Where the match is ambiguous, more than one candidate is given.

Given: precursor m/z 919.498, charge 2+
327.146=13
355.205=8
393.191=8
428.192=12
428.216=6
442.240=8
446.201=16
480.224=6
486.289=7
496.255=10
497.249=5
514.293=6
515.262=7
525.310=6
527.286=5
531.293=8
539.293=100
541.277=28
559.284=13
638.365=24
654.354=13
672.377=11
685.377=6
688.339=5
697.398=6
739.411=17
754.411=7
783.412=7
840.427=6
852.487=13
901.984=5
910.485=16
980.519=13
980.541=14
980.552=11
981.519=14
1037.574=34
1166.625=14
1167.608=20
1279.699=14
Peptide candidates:
* GTWTLLEGQLTVPSHAK (0.99)
Mods: none; Molecular formula: C83H132N22O25; Matched intensity: 72%; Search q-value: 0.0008; Protein: Beta-xylanase (Cthe_1838, A3DGI0); Location: 139-155; Taxon: Acetivibrio thermocellus; Measured neutral mass: 1836.981 Da; Stretches of unproven order: G1-T4, H15-K17
Fragment ions: 355.205: y3 +HAK, 442.240: y4 +S, 539.293: y5 +P, 638.365: y6 +V, 739.411: y7 +T, 852.487: y8 +L, 980.552: y9 +Q, 1037.574: y10 +G, 1166.625: y11 +E, 1279.699: y12 +L, 446.201: b4, 559.284: b5 +L, 672.377: b6 +L, 327.146: b3-H2O, 428.192: b4-H2O, 541.277: b5-H2O, 654.354: b6-H2O, 783.412: b7-H2O, 840.427: b8-H2O, 531.293: a5, 910.485: p-H2O 2+, 428.216: internal LEGQ

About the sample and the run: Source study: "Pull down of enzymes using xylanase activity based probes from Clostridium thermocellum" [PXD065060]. The sample was taken from Acetivibrio thermocellus DSM 2360. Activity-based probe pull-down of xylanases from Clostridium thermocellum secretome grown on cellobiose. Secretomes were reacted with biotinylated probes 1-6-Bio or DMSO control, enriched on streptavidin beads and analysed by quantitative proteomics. Secretome incubated with biotin probe, acetone precipitation, streptavidin magnetic bead capture, on-bead trypsin digestion in TEAB, EvoTip, timsTOF HT LC-MS/MS. Peptides were generated by digestion with trypsin. MS/MS acquired on timsTOF HT.